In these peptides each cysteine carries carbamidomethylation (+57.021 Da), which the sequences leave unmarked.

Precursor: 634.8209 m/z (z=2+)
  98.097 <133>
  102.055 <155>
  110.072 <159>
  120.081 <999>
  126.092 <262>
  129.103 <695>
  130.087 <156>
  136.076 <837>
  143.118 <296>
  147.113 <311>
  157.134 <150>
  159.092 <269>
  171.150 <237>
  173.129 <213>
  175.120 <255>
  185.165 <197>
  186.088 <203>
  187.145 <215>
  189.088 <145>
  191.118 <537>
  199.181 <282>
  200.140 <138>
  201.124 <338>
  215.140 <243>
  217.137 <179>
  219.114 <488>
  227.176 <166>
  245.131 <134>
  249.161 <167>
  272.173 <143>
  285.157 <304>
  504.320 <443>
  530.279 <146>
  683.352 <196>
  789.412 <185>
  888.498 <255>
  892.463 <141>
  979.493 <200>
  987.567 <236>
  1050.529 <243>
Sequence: FAASECVPFIK (0.99)
Formula: C59H89N13O16S
Mass error: +0.1 ppm
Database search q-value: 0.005
Precursor neutral mass: 1267.627 Da
Residues the ladder does not order: F1-A2, E5-V7, P8-I10
Explained peaks: imm E = 102.055, imm F = 120.081, y1-H2O = 129.103, y1-NH3 = 130.087, y1 = 147.113, a2 = 191.118, b2 = 219.114, y4 = 504.320, y7 = 892.463, y8 = 979.493, y9 = 1050.529

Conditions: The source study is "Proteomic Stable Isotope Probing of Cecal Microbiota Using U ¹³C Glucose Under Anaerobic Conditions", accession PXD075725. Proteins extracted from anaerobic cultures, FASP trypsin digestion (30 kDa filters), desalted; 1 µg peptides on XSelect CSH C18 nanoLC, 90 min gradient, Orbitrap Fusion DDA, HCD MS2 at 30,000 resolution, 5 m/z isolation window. Recorded for this sample: organism: mouse cecal microbiota; treatment: 100% U-13C glucose labelling; medium: deoxygenated M9 medium with 0.3 g/L sodium thioglycolate; setting: anaerobic incubation. Proteolytic enzyme: trypsin. Fragment spectra were generated by HCD and measured on Orbitrap Fusion Lumos.